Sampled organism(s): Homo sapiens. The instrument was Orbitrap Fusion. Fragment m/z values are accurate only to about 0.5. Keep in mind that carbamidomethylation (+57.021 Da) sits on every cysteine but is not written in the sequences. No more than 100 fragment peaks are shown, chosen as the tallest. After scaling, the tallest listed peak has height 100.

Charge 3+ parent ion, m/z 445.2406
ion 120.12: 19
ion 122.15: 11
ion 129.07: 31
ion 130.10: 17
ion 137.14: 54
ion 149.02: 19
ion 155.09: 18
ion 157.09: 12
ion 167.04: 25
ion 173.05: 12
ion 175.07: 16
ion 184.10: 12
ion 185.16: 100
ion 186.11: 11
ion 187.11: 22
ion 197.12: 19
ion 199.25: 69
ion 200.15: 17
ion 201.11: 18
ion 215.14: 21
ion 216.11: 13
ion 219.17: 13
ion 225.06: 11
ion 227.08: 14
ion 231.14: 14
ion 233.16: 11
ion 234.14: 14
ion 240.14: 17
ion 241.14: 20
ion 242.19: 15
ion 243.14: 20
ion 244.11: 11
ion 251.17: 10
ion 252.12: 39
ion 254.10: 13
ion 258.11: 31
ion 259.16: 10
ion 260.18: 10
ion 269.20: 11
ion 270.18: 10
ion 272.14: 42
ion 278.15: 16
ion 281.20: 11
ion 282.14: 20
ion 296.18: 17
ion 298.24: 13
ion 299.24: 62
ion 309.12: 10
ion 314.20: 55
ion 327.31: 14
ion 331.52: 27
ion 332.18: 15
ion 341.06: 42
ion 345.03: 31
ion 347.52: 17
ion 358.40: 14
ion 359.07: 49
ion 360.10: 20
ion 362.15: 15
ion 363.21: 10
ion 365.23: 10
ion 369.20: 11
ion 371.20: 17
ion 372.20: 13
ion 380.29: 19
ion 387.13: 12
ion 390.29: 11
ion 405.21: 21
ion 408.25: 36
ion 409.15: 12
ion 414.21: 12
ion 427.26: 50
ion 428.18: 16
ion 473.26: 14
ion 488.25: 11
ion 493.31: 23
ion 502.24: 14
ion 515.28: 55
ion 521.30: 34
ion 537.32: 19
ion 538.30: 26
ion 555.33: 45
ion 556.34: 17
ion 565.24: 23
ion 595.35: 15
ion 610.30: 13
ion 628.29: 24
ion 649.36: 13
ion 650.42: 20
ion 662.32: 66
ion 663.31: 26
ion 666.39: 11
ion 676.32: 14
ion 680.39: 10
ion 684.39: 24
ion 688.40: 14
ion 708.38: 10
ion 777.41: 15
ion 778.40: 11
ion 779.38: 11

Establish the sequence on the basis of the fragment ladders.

Precursor neutral mass is 1332.700 Da (m/z 445.2406, charge state 3+).

y-ion ladder, read starting at the C-terminus, from H2O plus a proton (19.018):
y ion 185.16: +166.14 = a gap of unknown composition
y ion 314.20: +129.04 = E
y ion 427.26: +113.06 = L/I
y ion 555.33: +128.07 = K/Q
y ion 684.39: +129.06 = E
Intact peptide (MH+) less the final y ion: 649.32 = a gap of unknown composition

b ions: N-terminus first, starting mass one proton (1.007):
b2 252.12: +251.11 = tentatively H + N, order unknown
b3 309.12: +57.00 = G
b4 408.25: +99.13 = V
b5 521.30: +113.05 = L/I
b6 650.42: +129.12 = E

Partial sequence: {251.11}GVLEE(K/Q)LE{166.14}. Leu and Ile weigh the same, so both are written L.

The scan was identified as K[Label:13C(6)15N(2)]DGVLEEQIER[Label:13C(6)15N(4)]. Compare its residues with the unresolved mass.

K[Label:13C(6)15N(2)]D accounts for the 251.11 gap (calc. 251.136).
R[Label:13C(6)15N(4)] accounts for the 166.14 gap (calc. 166.109).
Calculated mass 1332.700 Da; observed 1332.700 Da.

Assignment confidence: 99%
Explained peaks: y1 (185.16); y2 (314.20); y3 (427.26); y4 (555.33); b2 (252.12); b4 (408.25); b5 (521.30); y4-NH3 (538.30); y5 (684.39); b6 (650.42); y4-H2O (537.32); y4 M+1 (556.34); y2-H2O (296.18); y3 M+1 (428.18); b2-H2O (234.14); b4 M+1 (409.15); b7++ or b4-H2O (390.29); a3 (281.20); b3 (309.12)